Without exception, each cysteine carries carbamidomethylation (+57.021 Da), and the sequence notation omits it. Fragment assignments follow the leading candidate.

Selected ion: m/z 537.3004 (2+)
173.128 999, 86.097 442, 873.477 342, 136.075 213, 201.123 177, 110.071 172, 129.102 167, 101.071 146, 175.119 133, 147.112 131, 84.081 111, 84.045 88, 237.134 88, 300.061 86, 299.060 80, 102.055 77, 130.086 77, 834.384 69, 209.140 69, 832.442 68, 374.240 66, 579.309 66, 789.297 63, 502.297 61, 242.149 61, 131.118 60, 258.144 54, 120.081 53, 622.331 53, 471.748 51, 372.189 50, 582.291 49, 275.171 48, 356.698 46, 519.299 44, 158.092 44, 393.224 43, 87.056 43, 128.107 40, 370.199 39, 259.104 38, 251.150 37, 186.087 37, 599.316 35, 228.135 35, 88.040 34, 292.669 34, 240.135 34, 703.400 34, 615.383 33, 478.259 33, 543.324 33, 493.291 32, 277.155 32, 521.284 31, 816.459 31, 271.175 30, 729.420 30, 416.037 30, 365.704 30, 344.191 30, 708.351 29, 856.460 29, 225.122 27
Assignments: 147.112 y1 +K, 275.171 y2 +Q, 374.240 y3 +V, 502.297 y4 +Q, 615.383 y5 +I, 729.420 y6 +N, 816.459 y7 +S, 873.477 y8 +G, 201.123 b2 +TV, 258.144 b3 +G, 129.102 y1-H2O, 130.086 y1-NH3, 356.698 y6-NH3 2+, 478.259 y9-NH3 2+, 240.135 b3-H2O, 173.128 a2, 228.135 internal NI, 242.149 internal IQ, 259.104 internal GSN, 372.189 internal GSNI, 84.045 imm(Q-NH3), 84.081 imm(K-NH3), 86.097 imm(L/I), 87.056 imm(N), 101.071 imm(Q)
Top hit: TVGSNIQVQK
Est. probability: 99%
PTMs: none | Molecular formula: C45H80N14O16 | Calculated monoisotopic mass: 1072.5877 Da | Precursor mass error: -1.3 ppm | Bonds covered: 8 of 9 | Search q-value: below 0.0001 | Protein: Oligophrenin-1 (Ophn1, Q99J31) | Position in protein: 410-419 | Protein's organism: Mus musculus | Precursor neutral mass: 1072.586 Da
Probably co-isolated: EREDSGDAETQAFR, 3+, precursor 537.57. Ions: 175.119 y1, 393.224 y3, 521.284 y4, 622.331 y5, 789.297 b7

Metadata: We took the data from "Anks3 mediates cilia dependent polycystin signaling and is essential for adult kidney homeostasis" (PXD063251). Species sampled: Mus musculus. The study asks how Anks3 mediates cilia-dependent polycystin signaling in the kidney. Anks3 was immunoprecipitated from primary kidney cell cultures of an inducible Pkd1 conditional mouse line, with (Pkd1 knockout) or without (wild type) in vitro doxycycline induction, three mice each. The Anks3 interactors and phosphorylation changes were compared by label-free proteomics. Conditions of this sample: strain: Pkd1 flox/flox; Pax8rtTA; TetOCre; material: primary kidney cell culture; extract: anti-Anks3 immunoprecipitate, 75 kDa gel band. Peptides were produced with trypsin as the protease. Tandem mass spectra were obtained on Q Exactive Plus.